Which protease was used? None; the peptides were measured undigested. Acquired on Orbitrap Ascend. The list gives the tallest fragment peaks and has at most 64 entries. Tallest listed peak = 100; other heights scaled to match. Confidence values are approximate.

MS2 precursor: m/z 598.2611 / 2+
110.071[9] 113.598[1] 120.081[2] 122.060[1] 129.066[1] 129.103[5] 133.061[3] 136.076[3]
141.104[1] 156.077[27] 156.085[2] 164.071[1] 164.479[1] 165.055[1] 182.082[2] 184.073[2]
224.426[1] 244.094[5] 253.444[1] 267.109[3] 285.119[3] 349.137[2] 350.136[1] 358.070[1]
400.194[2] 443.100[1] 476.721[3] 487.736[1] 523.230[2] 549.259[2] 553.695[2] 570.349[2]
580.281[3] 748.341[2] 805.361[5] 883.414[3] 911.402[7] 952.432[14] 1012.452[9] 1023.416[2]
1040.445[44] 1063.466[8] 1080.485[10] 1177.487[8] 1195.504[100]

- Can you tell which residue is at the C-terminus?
  Histidine, i.e. H.

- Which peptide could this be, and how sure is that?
  DQFSRNYEH [high, 99%]

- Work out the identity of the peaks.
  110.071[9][Imm-H] 113.598[1][unknown] 120.081[2][Imm-F] 122.060[1][unknown] 129.066[1][unknown] 129.103[5][unknown] 133.061[3][unknown] 136.076[3][Imm-Y]
141.104[1][unknown] 156.077[27][y1] 156.085[2][unknown] 164.071[1][unknown] 164.479[1][unknown] 165.055[1][unknown] 182.082[2][unknown] 184.073[2][unknown]
224.426[1][unknown] 244.094[5][b2] 253.444[1][unknown] 267.109[3][y2-18] 285.119[3][y2] 349.137[2][unknown] 350.136[1][unknown] 358.070[1][unknown]
400.194[2][unknown] 443.100[1][unknown] 476.721[3][y7^2] 487.736[1][unknown] 523.230[2][unknown] 549.259[2][unknown] 553.695[2][unknown] 570.349[2][unknown]
580.281[3][unknown] 748.341[2][b6] 805.361[5][y6] 883.414[3][unknown] 911.402[7][b7] 952.432[14][y7] 1012.452[9][a8] 1023.416[2][b8-17]
1040.445[44][b8] 1063.466[8][y8-17] 1080.485[10][y8] 1177.487[8][unknown] 1195.504[100][unknown]

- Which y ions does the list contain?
  y1, y2, y6, y7 and y8.

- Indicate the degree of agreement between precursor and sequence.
  With a calculated m/z of 598.2600, the error comes to +1.9 ppm.